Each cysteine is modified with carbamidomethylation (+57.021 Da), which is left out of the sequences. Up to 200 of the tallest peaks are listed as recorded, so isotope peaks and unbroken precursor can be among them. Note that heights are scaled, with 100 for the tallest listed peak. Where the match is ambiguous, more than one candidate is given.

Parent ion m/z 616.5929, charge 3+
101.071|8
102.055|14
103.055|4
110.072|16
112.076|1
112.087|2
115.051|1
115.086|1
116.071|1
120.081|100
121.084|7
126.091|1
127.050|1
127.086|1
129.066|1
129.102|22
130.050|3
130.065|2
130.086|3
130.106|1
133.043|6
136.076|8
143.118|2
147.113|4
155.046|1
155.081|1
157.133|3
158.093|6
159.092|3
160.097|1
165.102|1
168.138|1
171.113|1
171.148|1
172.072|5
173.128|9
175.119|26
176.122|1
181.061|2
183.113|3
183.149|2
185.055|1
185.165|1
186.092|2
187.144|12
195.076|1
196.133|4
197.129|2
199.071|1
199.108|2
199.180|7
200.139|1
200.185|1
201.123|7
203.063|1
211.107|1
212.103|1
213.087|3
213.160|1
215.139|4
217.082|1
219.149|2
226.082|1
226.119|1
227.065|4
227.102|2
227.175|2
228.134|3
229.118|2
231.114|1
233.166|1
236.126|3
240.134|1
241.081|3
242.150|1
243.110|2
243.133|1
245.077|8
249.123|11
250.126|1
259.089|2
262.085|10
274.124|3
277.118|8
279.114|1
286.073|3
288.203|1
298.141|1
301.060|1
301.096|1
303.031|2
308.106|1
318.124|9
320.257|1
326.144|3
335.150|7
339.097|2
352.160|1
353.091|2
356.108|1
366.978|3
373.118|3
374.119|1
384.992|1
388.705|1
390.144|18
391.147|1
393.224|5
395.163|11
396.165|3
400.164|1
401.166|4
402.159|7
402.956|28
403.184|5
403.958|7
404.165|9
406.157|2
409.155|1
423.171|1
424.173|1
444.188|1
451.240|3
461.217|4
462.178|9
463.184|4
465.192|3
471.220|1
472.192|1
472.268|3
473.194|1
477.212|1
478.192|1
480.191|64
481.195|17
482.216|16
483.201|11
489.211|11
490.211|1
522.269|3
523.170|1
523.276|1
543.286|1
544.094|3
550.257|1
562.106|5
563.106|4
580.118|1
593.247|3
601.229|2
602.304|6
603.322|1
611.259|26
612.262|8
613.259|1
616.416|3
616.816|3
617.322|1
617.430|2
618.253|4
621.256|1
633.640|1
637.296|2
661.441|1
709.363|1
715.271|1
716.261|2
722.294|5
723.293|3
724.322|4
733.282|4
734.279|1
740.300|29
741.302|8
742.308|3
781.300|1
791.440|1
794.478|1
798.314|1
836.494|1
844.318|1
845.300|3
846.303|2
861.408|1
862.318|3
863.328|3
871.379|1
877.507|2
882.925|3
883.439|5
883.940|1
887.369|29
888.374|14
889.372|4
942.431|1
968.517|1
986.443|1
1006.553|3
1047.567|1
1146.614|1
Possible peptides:
1. M(ox)NQVEDEVFEEFCR, high, 99%
Modifications: oxidation on M1
Molecular formula: C77H114N20O29S2
Theoretical neutral mass: 1846.7502 Da
Mass error: +3.6 ppm
Share of listed intensity explained: 51%
Bonds covered: 12 of 13
From protein: Structural maintenance of chromosomes protein 1A (SMC1A, Q14683)
Location: 769-782
Order taken from the database: M1-N2
Assigned peaks:
- 101.071: imm Q
- 102.055: imm E
- 112.087: imm R-NH3
- 120.081: imm F
- 121.084: imm F iso1
- 133.043: imm C(cam)
- 158.093: y1-NH3
- 175.119: y1
- 176.122: y1 iso1
- 200.139: internal QV-CO
- 201.123: internal VE-CO
- 211.107: internal VE-H2O
- 217.082: internal ED-CO
- 227.065: internal ED-H2O
- 228.134: internal QV
- 229.118: internal VE
- 241.081: internal EE-H2O
- 243.110: internal NQ
- 245.077: internal ED
- 249.123: internal FE-CO
- 250.126: internal FE-CO iso1
- 259.089: internal EE
- 262.085: b2
- 277.118: internal FE
- 308.106: internal FC
- 318.124: y2-NH3
- 326.144: b3-CH4SO
- 335.150: y2
- 356.108: internal EDE-H2O
- 373.118: b3-NH3
- 374.119: internal EDE
- 390.144: b3
- 391.147: b3 iso1
- 406.157: internal FEE
- 444.188: y6^2
- 461.217: a4
- 465.192: y3-NH3
- 471.220: internal NQVE
- 482.216: y3
- 489.211: b4
- 490.211: b4 iso1
- 593.247: y4-H2O
- 601.229: b5-NH3
- 611.259: y4
- 612.262: y4 iso1
- 618.253: b5
- 715.271: b6-H2O
- 716.261: b6-NH3
- 722.294: y5-H2O
- 723.293: y5-H2O iso1
- 733.282: b6
- 734.279: b6 iso1
- 740.300: y5
- 741.302: y5 iso1
- 742.308: y5 iso2
- 844.318: b7-H2O
- 845.300: b7-NH3
- 846.303: b7-NH3 iso1
- 862.318: b7
- 863.328: b7 iso1
- 887.369: y6
- 888.374: y6 iso1
- 889.372: y6 iso2
- 986.443: y7

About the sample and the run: The sample was prepared from Homo sapiens. Sample conditions: material: peripheral blood mononuclear cells; treatment: inflammatory stimulation plus dexamethasone; extract: nuclear proteins; method: Q Exactive LC-MS/MS. Peptides were produced with trypsin as the protease. Precursors were fragmented using HCD.